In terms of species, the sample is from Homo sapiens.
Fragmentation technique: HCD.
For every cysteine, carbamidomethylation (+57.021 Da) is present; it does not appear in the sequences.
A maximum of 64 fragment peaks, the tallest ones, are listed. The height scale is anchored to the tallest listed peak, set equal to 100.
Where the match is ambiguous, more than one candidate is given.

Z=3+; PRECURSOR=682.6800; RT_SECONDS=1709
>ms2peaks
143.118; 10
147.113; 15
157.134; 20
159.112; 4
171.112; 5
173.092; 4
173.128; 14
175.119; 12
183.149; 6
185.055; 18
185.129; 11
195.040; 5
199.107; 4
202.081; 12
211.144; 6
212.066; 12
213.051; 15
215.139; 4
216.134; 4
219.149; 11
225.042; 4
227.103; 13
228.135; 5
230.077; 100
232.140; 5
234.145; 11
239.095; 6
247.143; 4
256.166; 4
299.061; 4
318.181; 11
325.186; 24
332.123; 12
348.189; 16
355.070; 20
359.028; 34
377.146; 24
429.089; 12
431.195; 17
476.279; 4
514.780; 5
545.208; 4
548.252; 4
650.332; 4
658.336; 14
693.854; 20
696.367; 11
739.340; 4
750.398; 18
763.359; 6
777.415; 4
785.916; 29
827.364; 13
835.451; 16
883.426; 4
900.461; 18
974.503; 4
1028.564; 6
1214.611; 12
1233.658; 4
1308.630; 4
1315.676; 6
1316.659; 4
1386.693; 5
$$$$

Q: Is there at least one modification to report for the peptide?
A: No, none to report.

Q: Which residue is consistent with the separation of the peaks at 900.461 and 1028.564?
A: The difference is 128.103, which corresponds to lysine (K), residue mass 128.095.

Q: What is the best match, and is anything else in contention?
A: DNFVALATGEKGFGYKNSK, probability 0.99

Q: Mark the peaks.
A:
143.12,internal-VA-CO
147.11,y1
157.13,internal-AL-CO
171.11,internal-VA
173.09,internal-AT
185.13,internal-AL
202.08,a2
212.07,b2-H2O
213.05,b2-NH3
216.13,y2-H2O
219.15,internal-FV-CO
230.08,b2
234.15,y2
247.14,internal-FV
256.17,internal-ALA
318.18,internal-FVA
348.19,y3
377.15,b3
476.28,y4
514.78,y9++
658.34,y12++
693.85,y13++
696.37,y6
750.40,y14++
785.92,y15++
835.45,y16++
883.43,y8-NH3
900.46,y8
1028.56,y9
1214.61,y11
1315.68,y12
1386.69,y13

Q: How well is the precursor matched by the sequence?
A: Calc. m/z 682.6812, error -1.8 ppm.

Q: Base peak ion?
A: It is b2 at m/z 230.077: the first 2 residues (DN), charge 1+.